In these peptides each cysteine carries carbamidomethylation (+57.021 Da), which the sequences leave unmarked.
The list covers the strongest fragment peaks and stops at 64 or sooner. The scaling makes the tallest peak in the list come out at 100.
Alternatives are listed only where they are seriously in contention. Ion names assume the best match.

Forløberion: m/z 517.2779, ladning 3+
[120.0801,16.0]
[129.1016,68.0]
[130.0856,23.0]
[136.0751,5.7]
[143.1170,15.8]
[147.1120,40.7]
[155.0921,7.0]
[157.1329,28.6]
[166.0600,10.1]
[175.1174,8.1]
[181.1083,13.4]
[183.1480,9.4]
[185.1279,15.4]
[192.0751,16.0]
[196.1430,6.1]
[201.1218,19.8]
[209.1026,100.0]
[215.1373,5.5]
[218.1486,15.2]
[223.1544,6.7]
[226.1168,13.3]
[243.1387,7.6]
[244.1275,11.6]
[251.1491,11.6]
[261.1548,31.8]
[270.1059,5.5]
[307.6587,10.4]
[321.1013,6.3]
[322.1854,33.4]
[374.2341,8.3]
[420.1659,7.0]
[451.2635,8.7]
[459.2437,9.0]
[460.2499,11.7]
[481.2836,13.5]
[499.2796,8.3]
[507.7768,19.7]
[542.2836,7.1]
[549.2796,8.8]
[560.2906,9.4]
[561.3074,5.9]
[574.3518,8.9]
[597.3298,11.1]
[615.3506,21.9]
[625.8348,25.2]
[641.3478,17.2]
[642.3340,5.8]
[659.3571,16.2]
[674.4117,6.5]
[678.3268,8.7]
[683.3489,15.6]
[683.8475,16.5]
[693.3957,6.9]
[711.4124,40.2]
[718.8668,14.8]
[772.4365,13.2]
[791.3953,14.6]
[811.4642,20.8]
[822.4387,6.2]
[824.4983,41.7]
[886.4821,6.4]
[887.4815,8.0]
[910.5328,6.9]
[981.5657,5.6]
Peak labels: y1 (147.1120), y2 (218.1486), y6 (674.4117), y7 (811.4642), y8 (910.5328), y9 (981.5657), y11^2+ (597.3298), y12^2+ (625.8348), y13^2+ (683.3489), y14^2+ (718.8668), b2 (185.1279), y1-18 (129.1016), y1-17 (130.0856), y2-17 (201.1218), a2 (157.1329), int. DGP (270.1059), y13^2+ iso1 (683.8475)
Candidate: IADGPDAVHLETIAK, secure, 99%
Modifications: none
Molecular formula: C68H112N18O23
Calculated monoisotopic mass: 1548.8148 Da
Protein: Acyl-CoA dehydrogenase family member 11 (acds-10, O01590)
Protein's organism: Caenorhabditis elegans

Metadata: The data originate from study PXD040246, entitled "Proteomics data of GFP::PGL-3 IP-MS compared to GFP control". Source organism: Caenorhabditis elegans. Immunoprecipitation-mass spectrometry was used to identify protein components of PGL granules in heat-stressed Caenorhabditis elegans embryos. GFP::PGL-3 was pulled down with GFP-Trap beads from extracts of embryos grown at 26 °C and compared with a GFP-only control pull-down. Experimental condition: material: embryos; treatment: heat stress (26 °C); extract: GFP-Trap immunoprecipitation. Digestion enzyme: trypsin. Instrument and fragmentation method: Orbitrap Exploris 480, HCD.